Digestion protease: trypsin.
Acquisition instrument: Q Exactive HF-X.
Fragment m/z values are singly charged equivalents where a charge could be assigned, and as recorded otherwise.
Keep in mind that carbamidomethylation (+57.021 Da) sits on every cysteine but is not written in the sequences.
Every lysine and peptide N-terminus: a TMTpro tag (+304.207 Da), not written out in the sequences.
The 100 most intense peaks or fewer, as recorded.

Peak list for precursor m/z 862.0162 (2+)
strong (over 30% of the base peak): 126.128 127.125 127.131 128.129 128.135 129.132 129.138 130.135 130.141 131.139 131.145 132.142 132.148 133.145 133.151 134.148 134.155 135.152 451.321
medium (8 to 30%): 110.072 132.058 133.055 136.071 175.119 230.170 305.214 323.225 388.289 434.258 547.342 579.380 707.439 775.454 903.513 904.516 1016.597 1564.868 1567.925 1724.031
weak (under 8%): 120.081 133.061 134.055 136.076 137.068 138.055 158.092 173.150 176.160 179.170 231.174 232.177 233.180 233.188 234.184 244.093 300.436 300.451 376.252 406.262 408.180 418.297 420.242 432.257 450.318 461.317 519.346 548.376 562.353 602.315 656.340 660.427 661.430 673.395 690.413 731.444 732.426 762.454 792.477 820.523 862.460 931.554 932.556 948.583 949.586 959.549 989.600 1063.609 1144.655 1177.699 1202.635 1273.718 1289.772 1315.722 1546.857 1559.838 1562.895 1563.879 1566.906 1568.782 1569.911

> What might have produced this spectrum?
ELLDQLQQK (prob. 0.99)

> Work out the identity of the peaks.
y1 +K (451.321); y2 +Q (579.380); y3 +Q (707.439); y4 +L (820.523); y5 +Q (948.583); y6 +D (1063.609); y8 +LL (1289.772); b1 +E (434.258); b2 +L (547.342); b3 +L (660.427); b4 +D (775.454); b5 +Q (903.513); b6 +L (1016.597); b7 +Q (1144.655); y2-17 (562.353); y3-17 (690.413); y5-17 (931.554); a1 (406.262); a2 (519.346); tag ion (305.214); tag reporter (126.128); tag reporter (127.125); tag reporter (127.131); tag reporter (128.129); tag reporter (128.135); tag reporter (129.132); tag reporter (129.138); tag reporter (130.135); tag reporter (130.141); tag reporter (131.139); tag reporter (131.145); tag reporter (132.142); tag reporter (132.148); tag reporter (133.145); tag reporter (133.151); tag reporter (134.148); tag reporter (134.155); tag reporter (135.152); b5 13C (904.516); y5-17 13C (932.556); y5 13C (949.586)

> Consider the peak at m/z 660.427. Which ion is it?
Identity of m/z 660.427: b3 - the first 3 residues (ELL), charge 1+.